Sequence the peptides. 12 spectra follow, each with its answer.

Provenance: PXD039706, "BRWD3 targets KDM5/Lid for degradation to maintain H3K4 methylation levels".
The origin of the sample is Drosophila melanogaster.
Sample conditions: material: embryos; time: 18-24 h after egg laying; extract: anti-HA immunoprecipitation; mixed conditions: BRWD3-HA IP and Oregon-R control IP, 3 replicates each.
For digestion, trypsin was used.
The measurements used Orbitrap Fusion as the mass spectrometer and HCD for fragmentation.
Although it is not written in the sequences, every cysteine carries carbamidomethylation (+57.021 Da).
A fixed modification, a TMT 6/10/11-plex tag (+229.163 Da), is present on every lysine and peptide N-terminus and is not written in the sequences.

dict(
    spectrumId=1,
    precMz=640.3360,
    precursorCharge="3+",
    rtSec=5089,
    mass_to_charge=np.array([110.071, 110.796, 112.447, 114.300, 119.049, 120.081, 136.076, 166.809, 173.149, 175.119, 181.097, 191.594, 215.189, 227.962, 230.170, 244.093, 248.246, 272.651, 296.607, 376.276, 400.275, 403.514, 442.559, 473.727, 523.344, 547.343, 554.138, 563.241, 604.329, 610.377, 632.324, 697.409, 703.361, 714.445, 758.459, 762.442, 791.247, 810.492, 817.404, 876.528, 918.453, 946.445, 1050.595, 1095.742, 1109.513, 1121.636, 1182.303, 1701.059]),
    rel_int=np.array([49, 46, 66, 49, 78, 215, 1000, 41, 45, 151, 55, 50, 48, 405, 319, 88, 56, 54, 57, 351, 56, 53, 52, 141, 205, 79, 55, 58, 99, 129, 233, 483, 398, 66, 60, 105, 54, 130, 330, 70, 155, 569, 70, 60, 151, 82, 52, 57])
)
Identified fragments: 136.08 imm Y | 946.45 b6 | 697.41 y4 | 703.36 b4 | 376.28 y1 | 817.40 b5 | 230.17 tag ion | 632.32 b3 | 120.08 imm F | 523.34 y2 | 918.45 a6 | 1109.51 b7 | 810.49 y5 | 610.38 y3 | 604.33 a3 | 244.09 internal-NE
Proposed peptide: ESWANEYLSSFK - 0.99

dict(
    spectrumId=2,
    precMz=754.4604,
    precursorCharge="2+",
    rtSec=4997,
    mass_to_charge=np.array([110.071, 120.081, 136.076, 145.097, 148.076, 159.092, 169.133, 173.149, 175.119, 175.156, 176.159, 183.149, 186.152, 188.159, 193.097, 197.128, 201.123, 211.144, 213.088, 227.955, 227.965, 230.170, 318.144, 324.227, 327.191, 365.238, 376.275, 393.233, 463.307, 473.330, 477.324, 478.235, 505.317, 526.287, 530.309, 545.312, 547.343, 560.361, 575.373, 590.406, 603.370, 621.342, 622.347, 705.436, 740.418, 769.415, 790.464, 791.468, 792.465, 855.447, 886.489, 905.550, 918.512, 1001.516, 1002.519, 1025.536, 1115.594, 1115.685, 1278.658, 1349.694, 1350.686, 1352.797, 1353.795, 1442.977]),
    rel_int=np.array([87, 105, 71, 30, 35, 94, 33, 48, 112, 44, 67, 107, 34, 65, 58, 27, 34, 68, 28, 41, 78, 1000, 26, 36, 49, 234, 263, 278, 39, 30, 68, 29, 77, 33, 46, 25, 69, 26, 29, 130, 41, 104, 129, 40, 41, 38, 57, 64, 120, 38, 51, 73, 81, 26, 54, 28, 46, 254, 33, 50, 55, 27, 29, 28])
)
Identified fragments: 230.17 tag ion | 393.23 b1 | 376.28 y1 | 1115.69 y8 | 365.24 a1 | 590.41 y3 | 792.47 y5 | 918.51 b6 | 905.55 y6 | 136.08 imm Y | 477.32 y2 | 603.37 b3 | 705.44 y4 | 324.23 internal-PLL | 526.29 internal-PLLSD | 575.37 a3
Proposed peptide: YPLLSDLTK - 0.99

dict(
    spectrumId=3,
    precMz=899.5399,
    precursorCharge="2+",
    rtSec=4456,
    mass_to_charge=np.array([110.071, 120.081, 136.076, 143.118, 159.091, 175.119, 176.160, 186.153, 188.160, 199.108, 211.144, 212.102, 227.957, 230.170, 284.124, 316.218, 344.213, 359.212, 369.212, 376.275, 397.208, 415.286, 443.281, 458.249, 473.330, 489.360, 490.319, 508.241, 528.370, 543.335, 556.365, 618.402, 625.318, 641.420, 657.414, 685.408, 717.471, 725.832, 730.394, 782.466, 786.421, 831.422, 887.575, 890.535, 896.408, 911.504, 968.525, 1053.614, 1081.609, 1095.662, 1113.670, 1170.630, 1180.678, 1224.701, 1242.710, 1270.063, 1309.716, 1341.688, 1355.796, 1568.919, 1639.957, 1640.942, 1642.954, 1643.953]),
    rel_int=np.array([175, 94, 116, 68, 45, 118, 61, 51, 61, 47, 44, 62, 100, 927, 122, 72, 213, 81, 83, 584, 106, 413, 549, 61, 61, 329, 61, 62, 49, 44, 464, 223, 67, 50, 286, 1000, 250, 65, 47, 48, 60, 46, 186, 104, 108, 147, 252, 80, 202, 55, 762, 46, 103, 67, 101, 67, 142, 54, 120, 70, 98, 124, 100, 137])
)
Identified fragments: 685.41 b5 | 230.17 tag ion | 1113.67 y8 | 376.28 y1 | 443.28 b3 | 556.37 b4 | 415.29 a3 | 489.36 y2 | 657.41 a5 | 968.53 b8 | 717.47 y4 | 618.40 y3 | 344.21 b2 | 1081.61 b9 | 887.58 y6 | 911.50 b7 | 1309.72 b11 | 284.12 internal-PEG | 1355.80 y10 | 397.21 internal-PEGI | 890.54 parent-H2O++ | 1180.68 b10 | 1242.71 y9 | 1053.61 a9 | 316.22 a2 | 625.32 internal-PEGIVE | 1224.70 y9-H2O | 1095.66 y8-H2O | 528.37 a4 | 782.47 b6
Proposed peptide: GGVLEPEGIVEIK - 0.99

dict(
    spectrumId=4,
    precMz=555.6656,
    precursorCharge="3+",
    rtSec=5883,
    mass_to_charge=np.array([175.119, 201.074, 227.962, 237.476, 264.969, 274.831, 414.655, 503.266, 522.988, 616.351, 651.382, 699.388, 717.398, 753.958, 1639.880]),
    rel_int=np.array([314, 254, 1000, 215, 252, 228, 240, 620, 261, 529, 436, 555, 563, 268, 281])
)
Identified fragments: 503.27 b3 | 717.40 b5 | 699.39 b5-H2O | 616.35 b4 | 651.38 y5 | 175.12 y1
Proposed peptide: ASDLTLALSIYLR - 0.90

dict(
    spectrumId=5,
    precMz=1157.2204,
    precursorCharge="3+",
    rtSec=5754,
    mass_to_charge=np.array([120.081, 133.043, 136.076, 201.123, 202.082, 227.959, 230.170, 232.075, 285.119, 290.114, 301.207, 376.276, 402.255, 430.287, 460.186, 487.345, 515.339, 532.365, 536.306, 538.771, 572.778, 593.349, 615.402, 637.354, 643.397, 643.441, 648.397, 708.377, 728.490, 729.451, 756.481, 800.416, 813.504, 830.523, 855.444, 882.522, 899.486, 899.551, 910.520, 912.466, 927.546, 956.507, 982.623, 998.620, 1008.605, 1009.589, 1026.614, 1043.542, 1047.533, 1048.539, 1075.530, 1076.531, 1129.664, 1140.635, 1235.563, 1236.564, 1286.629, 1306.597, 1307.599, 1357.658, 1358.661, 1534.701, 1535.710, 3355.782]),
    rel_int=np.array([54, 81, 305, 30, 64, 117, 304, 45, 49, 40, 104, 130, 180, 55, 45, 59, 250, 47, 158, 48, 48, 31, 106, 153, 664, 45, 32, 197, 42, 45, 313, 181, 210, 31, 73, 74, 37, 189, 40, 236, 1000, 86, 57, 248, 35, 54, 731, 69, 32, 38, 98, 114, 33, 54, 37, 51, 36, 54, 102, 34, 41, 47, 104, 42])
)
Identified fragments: 136.08 imm Y | 230.17 tag ion | 912.47 b6 | 708.38 b4 | 800.42 y4 | 536.31 y2 | 637.35 y3 | 376.28 y1 | 1076.53 b7 isotope | 1075.53 b7 | 956.51 y6 | 133.04 imm C(cam) | 855.44 b5 | 1043.54 y7 | 430.29 b2 | 120.08 imm F | 1306.60 b9 | 1236.56 b8 isotope | 1534.70 b11 | 460.19 internal-CALD | 1358.66 y10 isotope | 1048.54 a7 isotope | 899.49 y5 | 1235.56 b8 | 1286.63 y9 | 1357.66 y10 | 1047.53 a7 | 593.35 b3
Proposed peptide: SIYDFGYCALDLTNSYAENSGVYTCK - 0.99

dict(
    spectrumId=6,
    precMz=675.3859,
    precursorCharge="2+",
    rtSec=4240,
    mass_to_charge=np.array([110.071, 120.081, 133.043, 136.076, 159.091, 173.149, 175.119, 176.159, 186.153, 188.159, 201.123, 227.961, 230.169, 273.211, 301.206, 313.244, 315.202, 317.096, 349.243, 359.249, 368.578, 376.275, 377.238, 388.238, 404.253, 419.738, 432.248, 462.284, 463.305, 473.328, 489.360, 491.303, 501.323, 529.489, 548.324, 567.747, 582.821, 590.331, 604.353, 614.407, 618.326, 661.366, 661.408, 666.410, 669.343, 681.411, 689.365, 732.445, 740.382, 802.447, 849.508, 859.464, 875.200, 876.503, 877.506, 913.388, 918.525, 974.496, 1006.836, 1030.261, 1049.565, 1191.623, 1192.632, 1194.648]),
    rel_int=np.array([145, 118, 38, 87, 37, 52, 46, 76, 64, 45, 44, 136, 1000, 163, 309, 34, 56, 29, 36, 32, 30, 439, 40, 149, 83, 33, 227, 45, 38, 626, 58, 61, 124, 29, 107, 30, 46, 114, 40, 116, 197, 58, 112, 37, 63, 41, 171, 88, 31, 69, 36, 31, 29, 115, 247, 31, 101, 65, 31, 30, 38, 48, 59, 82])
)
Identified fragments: 230.17 tag ion | 376.28 y1 | 301.21 b1 | 432.25 b2 | 618.33 b3 | 689.37 b4 | 273.21 a1 | 590.33 a3 | 661.41 y4 | 548.32 y3 | 918.53 y6 | 732.45 y5 | 404.25 a2 | 802.45 b5 | 974.50 b7 | 491.30 y2 | 661.37 a4 | 1049.57 y7 | 159.09 imm W | 359.25 y1-NH3 | 859.46 b6
Proposed peptide: AMWALGDK - 0.99

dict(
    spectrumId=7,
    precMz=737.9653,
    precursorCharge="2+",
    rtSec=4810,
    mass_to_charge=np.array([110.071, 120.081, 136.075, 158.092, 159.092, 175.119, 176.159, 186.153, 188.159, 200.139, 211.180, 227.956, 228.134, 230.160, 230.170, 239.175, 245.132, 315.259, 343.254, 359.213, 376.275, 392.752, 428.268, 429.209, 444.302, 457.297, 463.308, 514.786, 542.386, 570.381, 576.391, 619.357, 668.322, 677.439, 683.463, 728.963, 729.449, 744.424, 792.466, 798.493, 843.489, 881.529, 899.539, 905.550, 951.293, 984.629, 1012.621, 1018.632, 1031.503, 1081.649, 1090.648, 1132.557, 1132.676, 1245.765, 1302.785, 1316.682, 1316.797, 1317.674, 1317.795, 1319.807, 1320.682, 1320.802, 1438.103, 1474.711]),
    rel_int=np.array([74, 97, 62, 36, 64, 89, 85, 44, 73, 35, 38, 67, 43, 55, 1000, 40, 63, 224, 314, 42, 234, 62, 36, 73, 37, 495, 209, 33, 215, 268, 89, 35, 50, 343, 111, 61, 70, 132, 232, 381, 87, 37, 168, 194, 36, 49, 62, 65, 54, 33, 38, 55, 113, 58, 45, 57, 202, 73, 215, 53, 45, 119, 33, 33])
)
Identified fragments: 230.17 tag ion | 457.30 b2 | 798.49 b5 | 677.44 y4 | 343.25 b1 | 570.38 b3 | 376.28 y1 | 792.47 y5 | 315.26 a1 | 542.39 a3 | 463.31 y2 | 905.55 y6 | 899.54 b6 | 1132.68 y8 | 683.46 b4 | 576.39 y3 | 729.45 parent-NH3++ | 1018.63 y7 | 1012.62 b7 | 728.96 parent-H2O++ | 984.63 a7 | 228.13 internal-NI | 881.53 b6-H2O | 200.14 internal-NI-CO | 1081.65 b8-H2O
Proposed peptide: LNIIDTLSK - 0.99

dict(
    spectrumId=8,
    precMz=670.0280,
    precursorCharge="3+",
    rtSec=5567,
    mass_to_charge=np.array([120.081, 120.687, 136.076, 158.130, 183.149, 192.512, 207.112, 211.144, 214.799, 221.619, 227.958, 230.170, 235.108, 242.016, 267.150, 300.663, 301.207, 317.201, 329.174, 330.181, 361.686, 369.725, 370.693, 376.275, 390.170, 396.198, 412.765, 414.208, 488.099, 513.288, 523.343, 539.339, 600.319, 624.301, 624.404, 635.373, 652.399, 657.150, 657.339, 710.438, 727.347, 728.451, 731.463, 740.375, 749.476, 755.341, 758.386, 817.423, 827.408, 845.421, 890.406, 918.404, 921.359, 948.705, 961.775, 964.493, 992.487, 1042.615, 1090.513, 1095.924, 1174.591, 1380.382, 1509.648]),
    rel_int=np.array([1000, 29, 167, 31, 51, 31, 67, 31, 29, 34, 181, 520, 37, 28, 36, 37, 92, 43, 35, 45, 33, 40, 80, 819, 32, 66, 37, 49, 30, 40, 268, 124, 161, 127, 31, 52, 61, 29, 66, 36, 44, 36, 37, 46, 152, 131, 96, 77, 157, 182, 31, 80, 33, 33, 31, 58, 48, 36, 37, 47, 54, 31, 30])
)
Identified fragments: 120.08 imm F | 376.28 y1 | 230.17 tag ion | 136.08 imm Y | 749.48 y4 | 755.34 b4 | 624.30 b3 | 539.34 y2 | 918.40 b5 | 183.15 internal-PI-CO | 727.35 a4 | 317.20 b1 | 731.46 y4-H2O | 890.41 a5 | 211.14 internal-PI
Proposed peptide: SFCMYILDPIYK - 0.99

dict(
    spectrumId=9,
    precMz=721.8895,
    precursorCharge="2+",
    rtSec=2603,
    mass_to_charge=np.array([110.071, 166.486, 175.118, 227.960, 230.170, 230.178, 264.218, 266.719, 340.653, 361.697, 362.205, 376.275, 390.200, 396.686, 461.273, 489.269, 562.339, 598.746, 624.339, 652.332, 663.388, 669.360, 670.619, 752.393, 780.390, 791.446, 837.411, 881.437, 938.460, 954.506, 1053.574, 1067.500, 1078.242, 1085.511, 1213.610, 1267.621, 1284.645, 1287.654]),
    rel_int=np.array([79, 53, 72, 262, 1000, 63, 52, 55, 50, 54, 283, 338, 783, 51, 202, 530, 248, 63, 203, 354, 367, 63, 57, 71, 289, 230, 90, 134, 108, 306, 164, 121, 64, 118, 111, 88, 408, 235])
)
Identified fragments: 230.17 tag ion | 390.20 b1 | 489.27 b2 | 663.39 y4 | 652.33 b3 | 376.28 y1 | 954.51 y6 | 780.39 b4 | 362.21 a1 | 562.34 y3 | 791.45 y5 | 624.34 a3 | 461.27 a2 | 1053.57 y7 | 881.44 b5 | 1067.50 b7 | 938.46 b6 | 752.39 a4
Proposed peptide: CVYQTGEK - 0.99

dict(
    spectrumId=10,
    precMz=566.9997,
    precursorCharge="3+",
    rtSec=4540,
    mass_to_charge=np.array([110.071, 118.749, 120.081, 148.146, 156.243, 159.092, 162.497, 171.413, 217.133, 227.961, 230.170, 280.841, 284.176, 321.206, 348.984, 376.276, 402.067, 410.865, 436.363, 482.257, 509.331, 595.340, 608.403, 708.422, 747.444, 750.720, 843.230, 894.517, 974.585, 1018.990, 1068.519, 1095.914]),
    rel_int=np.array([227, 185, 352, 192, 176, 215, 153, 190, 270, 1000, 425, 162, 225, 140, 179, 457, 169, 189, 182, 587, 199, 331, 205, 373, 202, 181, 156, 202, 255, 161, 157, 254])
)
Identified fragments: 482.26 b2 | 376.28 y1 | 230.17 tag ion | 708.42 b4 | 120.08 imm F | 595.34 b3 | 110.07 imm H | 747.44 y4 | 894.52 y5
Proposed peptide: HDLLPFEELK - 0.99

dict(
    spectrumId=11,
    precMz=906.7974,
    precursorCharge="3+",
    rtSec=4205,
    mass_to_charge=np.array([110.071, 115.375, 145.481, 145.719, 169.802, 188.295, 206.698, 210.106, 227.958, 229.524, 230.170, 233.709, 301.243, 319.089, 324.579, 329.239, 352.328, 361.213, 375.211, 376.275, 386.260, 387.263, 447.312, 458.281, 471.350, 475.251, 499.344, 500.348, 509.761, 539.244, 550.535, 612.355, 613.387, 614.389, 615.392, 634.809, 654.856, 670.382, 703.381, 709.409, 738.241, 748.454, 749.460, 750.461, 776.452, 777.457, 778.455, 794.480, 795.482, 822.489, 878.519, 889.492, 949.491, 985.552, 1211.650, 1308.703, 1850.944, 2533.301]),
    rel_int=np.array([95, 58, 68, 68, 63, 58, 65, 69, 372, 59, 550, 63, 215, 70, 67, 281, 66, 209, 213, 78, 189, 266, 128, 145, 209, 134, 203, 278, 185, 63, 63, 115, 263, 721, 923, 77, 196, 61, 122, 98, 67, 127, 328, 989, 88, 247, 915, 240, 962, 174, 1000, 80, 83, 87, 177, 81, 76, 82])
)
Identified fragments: 230.17 tag ion | 375.21 b5++ | 654.86 y9++ | 509.76 b8-H2O++ | 1211.65 y8 | 822.49 y5 | 458.28 b2 | 475.25 b7++ | 447.31 y2 | 703.38 y10++ | 612.36 b4 | 709.41 y4 | 110.07 imm H | 985.55 y6 | 949.49 b7 | 1308.70 y9 | 376.28 y1
Proposed peptide: DLPGHAESYNPPPEYLFDAK - 0.99

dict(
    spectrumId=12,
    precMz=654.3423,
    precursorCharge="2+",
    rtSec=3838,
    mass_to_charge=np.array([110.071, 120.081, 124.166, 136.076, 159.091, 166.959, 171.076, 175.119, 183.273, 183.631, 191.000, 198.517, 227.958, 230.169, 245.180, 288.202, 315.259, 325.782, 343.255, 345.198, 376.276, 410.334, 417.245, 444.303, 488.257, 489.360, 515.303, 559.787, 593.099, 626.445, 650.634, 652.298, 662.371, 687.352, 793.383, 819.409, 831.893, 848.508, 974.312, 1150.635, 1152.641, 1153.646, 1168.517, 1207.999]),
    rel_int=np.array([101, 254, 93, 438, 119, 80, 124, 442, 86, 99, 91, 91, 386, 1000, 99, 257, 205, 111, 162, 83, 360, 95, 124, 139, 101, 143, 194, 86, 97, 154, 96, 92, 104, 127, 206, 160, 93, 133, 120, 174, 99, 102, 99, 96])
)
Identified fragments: 230.17 tag ion | 175.12 y1 | 288.20 y2 | 120.08 imm F | 793.38 y6 | 315.26 a1 | 515.30 b3 | 343.26 b1 | 417.25 y3 | 662.37 b4
Proposed peptide: LGDFNDELR - 0.99